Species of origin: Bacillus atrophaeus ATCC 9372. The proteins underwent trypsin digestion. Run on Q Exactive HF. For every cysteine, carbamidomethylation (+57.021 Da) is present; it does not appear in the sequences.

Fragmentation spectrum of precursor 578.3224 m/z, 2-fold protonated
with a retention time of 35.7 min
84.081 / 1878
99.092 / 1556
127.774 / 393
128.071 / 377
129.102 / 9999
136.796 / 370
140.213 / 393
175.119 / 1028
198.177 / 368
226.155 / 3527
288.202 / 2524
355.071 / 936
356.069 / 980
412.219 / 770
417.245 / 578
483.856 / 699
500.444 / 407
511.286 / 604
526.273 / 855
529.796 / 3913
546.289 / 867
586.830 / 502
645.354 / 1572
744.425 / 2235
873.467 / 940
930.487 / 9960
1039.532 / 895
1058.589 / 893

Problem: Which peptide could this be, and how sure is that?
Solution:
#1 PKGEVVEELR	high

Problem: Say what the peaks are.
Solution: 84.081 -> imm(K-17); 175.119 -> y1; 226.155 -> b2; 288.202 -> y2; 412.219 -> b4; 417.245 -> y3; 511.286 -> b5; 529.796 -> y9(2+); 546.289 -> y4; 645.354 -> y5; 744.425 -> y6; 873.467 -> y7; 930.487 -> y8; 1058.589 -> y9

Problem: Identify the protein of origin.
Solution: Phosphoglycerate kinase (pgk, A0ABM5M189), residues 63 to 72.